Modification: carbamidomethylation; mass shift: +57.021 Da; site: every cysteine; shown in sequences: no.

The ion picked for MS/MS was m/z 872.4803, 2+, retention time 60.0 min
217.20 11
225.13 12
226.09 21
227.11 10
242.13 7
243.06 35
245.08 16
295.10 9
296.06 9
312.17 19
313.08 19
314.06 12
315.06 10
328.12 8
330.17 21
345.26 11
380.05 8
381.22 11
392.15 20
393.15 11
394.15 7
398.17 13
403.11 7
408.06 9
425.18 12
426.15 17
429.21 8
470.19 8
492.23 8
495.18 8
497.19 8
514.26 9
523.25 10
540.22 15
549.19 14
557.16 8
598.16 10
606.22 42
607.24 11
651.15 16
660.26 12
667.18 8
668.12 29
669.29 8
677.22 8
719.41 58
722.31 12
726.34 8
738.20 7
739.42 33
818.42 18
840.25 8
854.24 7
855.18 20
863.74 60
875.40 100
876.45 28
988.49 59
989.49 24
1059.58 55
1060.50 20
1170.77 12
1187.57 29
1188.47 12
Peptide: QNSLNQALGVLGGFGLR
Match probability: 0.99
Runners-up: none
Molecular formula: C76H126N24O23 | Monoisotopic mass: 1742.9428 Da | Mass error: +1.9 ppm | Residues whose order the peaks leave open: Q1-N2, L4-N5, G15-R17
Fragment annotation:
217.20 11 none
225.13 12 none
226.09 21 b_2-NH3
227.11 10 none
242.13 7 none
243.06 35 b_2
245.08 16 none
295.10 9 none
296.06 9 none
312.17 19 none
313.08 19 b_3-NH3
314.06 12 none
315.06 10 none
328.12 8 y_3-NH3
330.17 21 b_3
345.26 11 y_3
380.05 8 none
381.22 11 none
392.15 20 none
393.15 11 none
394.15 7 none
398.17 13 none
403.11 7 none
408.06 9 none
425.18 12 b_4-H2O
426.15 17 b_4-NH3
429.21 8 none
470.19 8 none
492.23 8 y_4
495.18 8 y_10²⁺
497.19 8 none
514.26 9 none
523.25 10 none
540.22 15 b_5-NH3
549.19 14 y_5
557.16 8 b_5
598.16 10 none
606.22 42 y_6
607.24 11 y_6 M+1
651.15 16 none
660.26 12 none
667.18 8 b_6-H2O
668.12 29 b_6-NH3
669.29 8 b_6-NH3 M+1
677.22 8 none
719.41 58 y_7
722.31 12 none
726.34 8 none
738.20 7 b_7-H2O
739.42 33 none
818.42 18 y_8
840.25 8 none
854.24 7 none
855.18 20 none
863.74 60 prec-H2O²⁺
875.40 100 y_9
876.45 28 y_9 M+1
988.49 59 y_10
989.49 24 y_10 M+1
1059.58 55 y_11
1060.50 20 y_11 M+1
1170.77 12 none
1187.57 29 y_12
1188.47 12 y_12 M+1

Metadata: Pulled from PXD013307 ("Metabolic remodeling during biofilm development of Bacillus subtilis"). The sample derives from Bacillus subtilis subsp. subtilis NCIB 3610 = ATCC 6051 = DSM 10. Experimental condition: strain: NCIB 3610; material: pellicle biofilm cells; time: 32 h. Proteins were proteolysed with trypsin. Frag. method: HCD. MS2 resolution: low (0.5 m/z tolerance).